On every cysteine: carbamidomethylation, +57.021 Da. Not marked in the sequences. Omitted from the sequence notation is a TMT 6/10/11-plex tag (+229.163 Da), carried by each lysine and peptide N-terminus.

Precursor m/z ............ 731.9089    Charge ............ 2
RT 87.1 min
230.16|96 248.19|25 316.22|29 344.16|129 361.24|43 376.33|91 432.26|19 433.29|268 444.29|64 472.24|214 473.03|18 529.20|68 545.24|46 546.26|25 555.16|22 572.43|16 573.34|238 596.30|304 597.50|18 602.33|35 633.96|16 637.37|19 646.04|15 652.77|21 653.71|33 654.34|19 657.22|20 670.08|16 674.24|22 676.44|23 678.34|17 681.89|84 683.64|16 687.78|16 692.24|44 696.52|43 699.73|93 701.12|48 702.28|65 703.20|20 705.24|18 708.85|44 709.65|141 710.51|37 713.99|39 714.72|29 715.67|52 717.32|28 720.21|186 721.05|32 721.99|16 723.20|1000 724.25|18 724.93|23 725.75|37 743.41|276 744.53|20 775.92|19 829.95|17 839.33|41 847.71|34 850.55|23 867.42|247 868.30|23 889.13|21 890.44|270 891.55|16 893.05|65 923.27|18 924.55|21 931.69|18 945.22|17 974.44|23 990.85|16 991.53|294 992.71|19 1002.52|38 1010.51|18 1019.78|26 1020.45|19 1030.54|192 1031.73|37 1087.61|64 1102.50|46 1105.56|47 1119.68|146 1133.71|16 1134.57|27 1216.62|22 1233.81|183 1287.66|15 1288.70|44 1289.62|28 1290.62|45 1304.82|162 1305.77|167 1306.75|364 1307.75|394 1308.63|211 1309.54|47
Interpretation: NQTFFYGK (prob. 99%)
Monoisotopic mass: 1461.8022 Da; Explained intensity: 53%
Peak identities: a1 at 316.22; b1 at 344.16; y1 at 376.33; y2 at 433.29; a2 at 444.29; b2 at 472.24; a3 at 545.24; b3 at 573.34; y3 at 596.30; y3 isotope at 597.50; b4-18 at 702.28; b4-18 isotope at 703.20; parent-18^2+ at 723.20; y4 at 743.41; y4 isotope at 744.53; b5 at 867.42; b5 isotope at 868.30; y5 at 890.44; y5 isotope at 891.55; y6-17 at 974.44; y6 at 991.53; y6 isotope at 992.71; a6 at 1002.52; b6 at 1030.54; b6 isotope at 1031.73; b7 at 1087.61; y7-17 at 1102.50; y7 at 1119.68

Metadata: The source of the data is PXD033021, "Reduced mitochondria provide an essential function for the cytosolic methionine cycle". The sample is from Paratrimastix pyriformis. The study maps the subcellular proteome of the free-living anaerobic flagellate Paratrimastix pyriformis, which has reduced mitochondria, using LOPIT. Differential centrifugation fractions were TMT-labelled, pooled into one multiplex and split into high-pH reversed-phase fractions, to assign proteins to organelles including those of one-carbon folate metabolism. The sample: material: cells; tmt channels: differential centrifugation subcellular fractions (LOPIT). Digestion protease: trypsin. Acquired on Orbitrap Fusion with CID. MS2 resolution: low (0.5 m/z tolerance).